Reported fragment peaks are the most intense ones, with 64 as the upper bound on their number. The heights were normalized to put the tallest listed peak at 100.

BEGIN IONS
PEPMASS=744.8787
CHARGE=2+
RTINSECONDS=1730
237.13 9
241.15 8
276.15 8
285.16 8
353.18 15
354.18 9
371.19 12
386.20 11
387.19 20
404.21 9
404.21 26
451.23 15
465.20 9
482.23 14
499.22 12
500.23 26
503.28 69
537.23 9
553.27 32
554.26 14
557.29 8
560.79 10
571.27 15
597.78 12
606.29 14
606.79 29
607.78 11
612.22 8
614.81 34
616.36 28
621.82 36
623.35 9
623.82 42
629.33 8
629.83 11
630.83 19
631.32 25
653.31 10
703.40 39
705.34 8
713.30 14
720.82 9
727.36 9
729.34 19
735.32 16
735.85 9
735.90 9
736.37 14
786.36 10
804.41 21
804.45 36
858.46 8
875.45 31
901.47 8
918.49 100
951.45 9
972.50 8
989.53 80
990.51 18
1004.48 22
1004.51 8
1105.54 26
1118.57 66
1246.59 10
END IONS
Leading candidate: ELQEANTSIVQEK (0.99)
Molecular formula: C62H105N17O25
Intensity explained: 55%
Backbone bonds with an ion: 10 of 12
Protein match: Chromosome partition protein Smc (NEF87_000731, A0ABY6HPH9)
Precursor neutral mass: 1487.743 Da
Order not shown by the fragments: E1-L2, E12-K13
Fragment annotation: 918.49 y8 | 989.53 y9 | 503.28 y4 | 1118.57 y10 | 623.82 y11++ | 703.40 y6 | 804.45 y7 | 614.81 y11-H2O++ | 616.36 y5 | 404.21 y3 | 500.23 b4 | 387.19 y3-NH3 | 571.27 b5 | 451.23 y8-NH3++ | 353.18 b3-H2O | 736.37 precursor-NH3++ | 482.23 b4-H2O | 371.19 b3 | 386.20 y3-H2O | 786.36 b7 | 901.47 y8-NH3 | 972.50 y9-NH3 | 276.15 y2

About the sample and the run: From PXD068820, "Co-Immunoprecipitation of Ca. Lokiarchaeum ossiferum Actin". The sample derives from Candidatus Lokiarchaeum ossiferum. Recorded for this sample: material: formaldehyde-crosslinked cell lysate; treatment: anti-Lokiactin antibody pull-down; extract: immunoprecipitation, on-bead digest. Enzyme: trypsin. Source instrument: timsTOF HT.